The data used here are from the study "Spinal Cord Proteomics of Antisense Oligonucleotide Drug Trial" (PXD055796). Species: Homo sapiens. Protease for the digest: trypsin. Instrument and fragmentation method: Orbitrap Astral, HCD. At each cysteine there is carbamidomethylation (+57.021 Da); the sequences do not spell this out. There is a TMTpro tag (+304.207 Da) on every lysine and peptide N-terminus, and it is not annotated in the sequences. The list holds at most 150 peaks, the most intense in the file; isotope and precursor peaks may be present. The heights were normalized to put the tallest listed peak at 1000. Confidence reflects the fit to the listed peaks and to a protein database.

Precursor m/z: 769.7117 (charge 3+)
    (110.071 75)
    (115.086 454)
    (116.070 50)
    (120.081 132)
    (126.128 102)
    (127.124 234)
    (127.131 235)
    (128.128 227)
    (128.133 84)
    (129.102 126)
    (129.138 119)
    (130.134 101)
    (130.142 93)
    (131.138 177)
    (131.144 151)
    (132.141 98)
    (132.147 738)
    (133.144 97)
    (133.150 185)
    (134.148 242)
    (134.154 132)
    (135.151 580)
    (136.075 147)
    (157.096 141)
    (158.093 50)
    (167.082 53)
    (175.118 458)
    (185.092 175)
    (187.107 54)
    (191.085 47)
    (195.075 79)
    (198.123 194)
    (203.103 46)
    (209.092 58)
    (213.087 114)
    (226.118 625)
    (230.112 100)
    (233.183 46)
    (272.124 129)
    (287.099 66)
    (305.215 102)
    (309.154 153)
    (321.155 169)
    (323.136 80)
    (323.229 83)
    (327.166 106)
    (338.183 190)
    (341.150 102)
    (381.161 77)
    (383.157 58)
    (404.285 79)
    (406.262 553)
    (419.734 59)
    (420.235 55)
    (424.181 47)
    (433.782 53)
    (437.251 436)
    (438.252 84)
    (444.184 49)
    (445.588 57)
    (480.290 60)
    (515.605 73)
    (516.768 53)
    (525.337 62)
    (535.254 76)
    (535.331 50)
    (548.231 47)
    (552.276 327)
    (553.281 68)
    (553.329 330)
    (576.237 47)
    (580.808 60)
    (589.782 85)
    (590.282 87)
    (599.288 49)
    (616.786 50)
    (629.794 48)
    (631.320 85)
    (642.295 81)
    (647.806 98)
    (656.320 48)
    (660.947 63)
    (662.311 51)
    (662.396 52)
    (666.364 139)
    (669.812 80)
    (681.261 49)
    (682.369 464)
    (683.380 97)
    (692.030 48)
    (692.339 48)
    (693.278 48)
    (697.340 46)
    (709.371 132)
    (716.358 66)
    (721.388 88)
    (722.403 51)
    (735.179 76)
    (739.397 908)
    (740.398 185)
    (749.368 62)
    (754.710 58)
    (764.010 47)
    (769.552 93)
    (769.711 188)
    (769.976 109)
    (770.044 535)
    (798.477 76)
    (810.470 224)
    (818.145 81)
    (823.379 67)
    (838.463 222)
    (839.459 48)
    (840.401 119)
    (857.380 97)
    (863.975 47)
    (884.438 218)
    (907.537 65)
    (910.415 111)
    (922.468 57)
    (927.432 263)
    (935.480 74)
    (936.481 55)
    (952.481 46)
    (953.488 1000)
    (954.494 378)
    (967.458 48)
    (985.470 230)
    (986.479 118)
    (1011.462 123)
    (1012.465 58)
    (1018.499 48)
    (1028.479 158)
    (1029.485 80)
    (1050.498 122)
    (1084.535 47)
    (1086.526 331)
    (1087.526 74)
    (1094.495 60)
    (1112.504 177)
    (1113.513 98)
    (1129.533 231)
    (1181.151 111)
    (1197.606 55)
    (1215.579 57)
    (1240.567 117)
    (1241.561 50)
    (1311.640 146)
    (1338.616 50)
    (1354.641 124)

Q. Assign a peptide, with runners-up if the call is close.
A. TFEGVDPQTTSMR(+0.98)DVYR (confidence 0.90)

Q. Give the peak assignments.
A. 953.488 [b6], 739.397 [b4], 132.147 [reporter ion], 226.118 [internal-PQ], 135.151 [reporter ion], 406.262 [b1], 682.369 [b3], 175.118 [y1], 437.251 [y3], 954.494 [b6 13C], 553.329 [b2], 552.276 [y4], 927.432 [y7], 134.148 [reporter ion], 127.131 [reporter ion], 127.124 [reporter ion], 1129.533 [y9], 985.470 [b15(2+)], 128.128 [reporter ion], 810.470 [a5], 838.463 [b5], 198.123 [internal-PQ-28], 338.183 [y2], 769.711 [precursor(3+)], 133.150 [reporter ion], 740.398 [b4 13C], 131.138 [reporter ion], 1112.504 [y9-17], 185.092 [internal-DP-28], 321.155 [y2-17], 1028.479 [y8], 309.154 [internal-PQT-18], 131.144 [reporter ion], 136.075 [imm. Y], 157.096 [internal-GV], 134.154 [reporter ion], 120.081 [imm. F], 709.371 [y5], 272.124 [internal-GVD], 129.102 [internal-GV-28], 1354.641 [y11], 1011.462 [y8-17], 129.138 [reporter ion], 840.401 [y6], 1240.567 [y10-17], 213.087 [internal-DP], 910.415 [y7-17], 327.166 [internal-PQT], 126.128 [reporter ion], 305.215 [intact tag], 130.134 [reporter ion], 230.112 [internal-QT], 132.141 [reporter ion], 1113.513 [y9-17 13C], 133.144 [reporter ion], 130.142 [reporter ion], 721.388 [b4-18], 438.252 [y3 13C], 128.133 [reporter ion], 1029.485 [y8 13C], 535.254 [y4-17], 935.480 [b6-18], 553.281 [y4 13C], 823.379 [y6-17], 525.337 [a2], 1012.465 [y8-17 13C], 936.481 [b6-18 13C], 158.093 [y1-17], 1241.561 [y10-17 13C], 692.339 [y5-17], 203.103 [internal-TT]

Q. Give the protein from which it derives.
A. Rab GDP dissociation inhibitor alpha (GDI1, P31150), residues 157 to 173.

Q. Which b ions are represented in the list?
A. b1, b2, b3, b4, b5, b6 and b15.